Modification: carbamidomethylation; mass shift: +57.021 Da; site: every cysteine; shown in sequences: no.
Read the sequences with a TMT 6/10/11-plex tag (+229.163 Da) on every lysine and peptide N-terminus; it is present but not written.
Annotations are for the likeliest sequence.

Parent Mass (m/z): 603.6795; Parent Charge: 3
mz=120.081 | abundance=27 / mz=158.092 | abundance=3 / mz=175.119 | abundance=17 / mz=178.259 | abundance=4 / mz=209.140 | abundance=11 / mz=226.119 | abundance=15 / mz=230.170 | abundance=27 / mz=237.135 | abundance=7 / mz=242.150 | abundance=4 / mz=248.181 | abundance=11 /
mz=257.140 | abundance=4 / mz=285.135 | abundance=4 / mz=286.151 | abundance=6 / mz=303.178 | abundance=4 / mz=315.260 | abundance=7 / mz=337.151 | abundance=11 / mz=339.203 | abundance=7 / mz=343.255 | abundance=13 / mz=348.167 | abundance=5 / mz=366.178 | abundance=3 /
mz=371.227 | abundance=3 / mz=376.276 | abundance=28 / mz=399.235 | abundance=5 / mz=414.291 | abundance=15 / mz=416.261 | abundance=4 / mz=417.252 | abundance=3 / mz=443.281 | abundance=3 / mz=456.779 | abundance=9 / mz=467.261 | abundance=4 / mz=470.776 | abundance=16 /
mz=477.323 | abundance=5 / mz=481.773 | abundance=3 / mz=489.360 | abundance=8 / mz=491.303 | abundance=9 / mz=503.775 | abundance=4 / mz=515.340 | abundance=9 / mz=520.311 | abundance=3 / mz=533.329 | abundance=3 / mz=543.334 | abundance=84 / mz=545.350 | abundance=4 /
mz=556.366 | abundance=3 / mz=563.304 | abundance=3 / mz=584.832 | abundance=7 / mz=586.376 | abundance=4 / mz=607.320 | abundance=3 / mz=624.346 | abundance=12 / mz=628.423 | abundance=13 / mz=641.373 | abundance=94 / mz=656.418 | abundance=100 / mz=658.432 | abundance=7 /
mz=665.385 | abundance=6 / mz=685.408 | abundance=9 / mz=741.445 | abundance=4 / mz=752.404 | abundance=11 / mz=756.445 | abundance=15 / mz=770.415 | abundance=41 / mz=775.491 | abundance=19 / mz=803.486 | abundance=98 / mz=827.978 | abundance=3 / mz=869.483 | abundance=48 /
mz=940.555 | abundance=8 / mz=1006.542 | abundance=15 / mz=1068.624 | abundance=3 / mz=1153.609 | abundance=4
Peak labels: 175.119 (y1 +R), 303.178 (y2 +Q), 416.261 (y3 +L), 641.373 (y5 +PQ), 770.415 (y6 +E), 869.483 (y7 +V), 1006.542 (y8 +H), 503.775 (y8(2+)), 1153.609 (y9 +F), 343.255 (b1 +I), 414.291 (b2 +A), 543.334 (b3 +E), 656.418 (b4 +L), 803.486 (b5 +F), 470.776 (b6(2+) +H), 520.311 (b7(2+) +V), 584.832 (b8(2+) +E), 158.092 (y1-17), 286.151 (y2-17), 399.235 (y3-17), 624.346 (y5-17), 752.404 (y6-18), 315.260 (a1), 515.340 (a3), 628.423 (a4), 775.491 (a5), 209.140 (internal-HV-28), 226.119 (internal-PQ), 237.135 (internal-HV), 242.150 (internal-QL), 257.140 (internal-FH-28), 285.135 (internal-FH), 339.203 (internal-PQL), 348.167 (internal-HVE-18), 366.178 (internal-HVE), 467.261 (internal-PQLQ), 120.081 (Imm-F), 230.170 (intact tag)
Best match: IAELFHVEPQLQR
How sure: confident
Chemical formula: C80[13C]4H134N21[15N]O22; Calculated mass: 1808.0148 Da; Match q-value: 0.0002; Order not fixed by the main ion series: P9-Q10

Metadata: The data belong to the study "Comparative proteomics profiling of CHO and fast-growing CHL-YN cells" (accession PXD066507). Sample species: Cricetulus griseus. The study compares the proteomes of antibody-producing Chinese hamster lung (CHL-YN) cells, antibody-producing CHO-K1 cells and Chinese hamster lung tissue. The aim is to find which features of the fast-growing CHL-YN host come from the tissue and which are unique to the cell line. Biological triplicates of each group were TMT10plex-labelled, pooled and fractionated into 24 fractions, so each run holds all groups. The proteins had been digested by trypsin. Fragmentation: HCD; instrument: Orbitrap Fusion Lumos.